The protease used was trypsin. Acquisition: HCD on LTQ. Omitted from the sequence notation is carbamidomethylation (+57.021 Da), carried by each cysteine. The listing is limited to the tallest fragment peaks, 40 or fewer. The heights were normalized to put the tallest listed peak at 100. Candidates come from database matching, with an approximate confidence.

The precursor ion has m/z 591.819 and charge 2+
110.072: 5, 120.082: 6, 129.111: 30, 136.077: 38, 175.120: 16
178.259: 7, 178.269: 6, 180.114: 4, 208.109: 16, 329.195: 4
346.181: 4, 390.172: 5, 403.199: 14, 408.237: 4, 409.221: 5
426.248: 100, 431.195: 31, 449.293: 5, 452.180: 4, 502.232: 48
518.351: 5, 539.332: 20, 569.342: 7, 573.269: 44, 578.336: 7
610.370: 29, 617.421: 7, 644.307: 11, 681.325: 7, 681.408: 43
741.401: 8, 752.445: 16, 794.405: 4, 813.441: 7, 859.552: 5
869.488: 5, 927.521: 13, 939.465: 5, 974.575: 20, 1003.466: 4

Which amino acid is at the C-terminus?
R = arginine.

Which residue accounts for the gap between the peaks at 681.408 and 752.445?
The spacing of 71.037 matches alanine (A), whose residue mass is 71.037.

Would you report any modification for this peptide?
Yes, it is modified: cyclisation to pyroglutamate on the N-terminus.

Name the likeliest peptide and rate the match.
  [Gln->pyro-Glu]-QGVYAAALPPGR | high, 99%

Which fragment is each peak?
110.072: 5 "none", 120.082: 6 "none", 129.111: 30 "none", 136.077: 38 "Y immonium", 175.120: 16 "y1"
178.259: 7 "none", 178.269: 6 "none", 180.114: 4 "none", 208.109: 16 "none", 329.195: 4 "y3"
346.181: 4 "none", 390.172: 5 "none", 403.199: 14 "a4", 408.237: 4 "y4-H2O", 409.221: 5 "y4-NH3"
426.248: 100 "y4", 431.195: 31 "b4", 449.293: 5 "none", 452.180: 4 "none", 502.232: 48 "b5"
518.351: 5 "none", 539.332: 20 "y5", 569.342: 7 "none", 573.269: 44 "b6", 578.336: 7 "none"
610.370: 29 "y6", 617.421: 7 "none", 644.307: 11 "b7", 681.325: 7 "none", 681.408: 43 "y7"
741.401: 8 "none", 752.445: 16 "y8", 794.405: 4 "none", 813.441: 7 "none", 859.552: 5 "none"
869.488: 5 "none", 927.521: 13 "none", 939.465: 5 "none", 974.575: 20 "none", 1003.466: 4 "none"